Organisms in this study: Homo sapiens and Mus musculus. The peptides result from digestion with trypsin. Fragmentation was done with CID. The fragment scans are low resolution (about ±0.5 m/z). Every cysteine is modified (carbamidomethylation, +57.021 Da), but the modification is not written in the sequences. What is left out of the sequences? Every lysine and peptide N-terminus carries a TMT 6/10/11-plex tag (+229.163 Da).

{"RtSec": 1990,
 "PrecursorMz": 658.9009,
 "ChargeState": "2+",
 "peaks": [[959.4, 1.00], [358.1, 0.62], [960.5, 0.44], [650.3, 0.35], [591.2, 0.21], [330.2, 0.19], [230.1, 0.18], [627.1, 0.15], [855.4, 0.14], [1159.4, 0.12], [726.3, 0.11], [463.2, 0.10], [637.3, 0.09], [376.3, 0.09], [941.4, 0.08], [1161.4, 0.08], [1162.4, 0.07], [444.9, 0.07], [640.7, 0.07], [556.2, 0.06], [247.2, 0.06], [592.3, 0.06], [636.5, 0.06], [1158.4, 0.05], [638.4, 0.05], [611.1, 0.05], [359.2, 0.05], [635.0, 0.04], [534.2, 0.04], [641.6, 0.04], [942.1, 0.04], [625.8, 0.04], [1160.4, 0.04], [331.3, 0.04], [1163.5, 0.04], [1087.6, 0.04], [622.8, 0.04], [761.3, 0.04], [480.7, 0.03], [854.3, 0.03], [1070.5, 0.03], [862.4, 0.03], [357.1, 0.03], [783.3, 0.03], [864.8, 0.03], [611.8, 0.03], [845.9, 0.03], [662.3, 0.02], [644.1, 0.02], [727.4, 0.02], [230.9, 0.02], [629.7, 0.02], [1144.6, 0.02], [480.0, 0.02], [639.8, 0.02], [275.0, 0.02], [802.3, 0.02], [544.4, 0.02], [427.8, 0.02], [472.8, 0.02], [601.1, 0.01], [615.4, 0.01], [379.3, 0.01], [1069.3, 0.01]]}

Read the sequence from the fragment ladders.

The precursor, m/z 658.9009 with charge state 2+, has neutral mass 1315.787 Da.

Series: y; read from: C-terminus; start: water plus a proton (19.018):
y1 376.3: +357.3 = K(+229.16)
y2 463.2: +86.9 = S
y3 534.2: +71.0 = A
y4 591.2: +57.0 = G
y5 662.3: +71.1 = A
y6 761.3: +99.0 = V
y7 862.4: +101.1 = T
y8 959.4: +97.0 = P
Going from the last y ion to the whole peptide (MH+): 357.4 = Q with the terminal +229.16

Start at 1.007 (a proton) and follow the b series from the N-terminus:
b1 358.1: +357.1 = Q with the terminal +229.16
b3 556.2: +198.1 = a gap, perhaps P + T, or V + V
b5 726.3: +170.1 = a gap, perhaps A + V, or G + L/I
b6 783.3: +57.0 = G
b7 854.3: +71.0 = A
b8 941.4: +87.1 = S
MH+ - H2O - last b ion: 357.4 = K(+229.16)

The matched peptide reads QPTVAGASK and has a calculated mass of 1315.787 Da.

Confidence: 99%
Assignments: 330.2 -> a1, 358.1 -> b1, 376.3 -> y1, 463.2 -> y2, 534.2 -> y3, 556.2 -> b3, 591.2 -> y4, 592.3 -> y4 isotope, 637.3 -> b4-H2O, 638.4 -> b4-H2O isotope, 650.3 -> parent-H2O++, 662.3 -> y5, 726.3 -> b5, 727.4 -> b5 isotope, 761.3 -> y6, 783.3 -> b6, 854.3 -> b7, 862.4 -> y7, 941.4 -> b8, 959.4 -> y8, 960.5 -> y8 isotope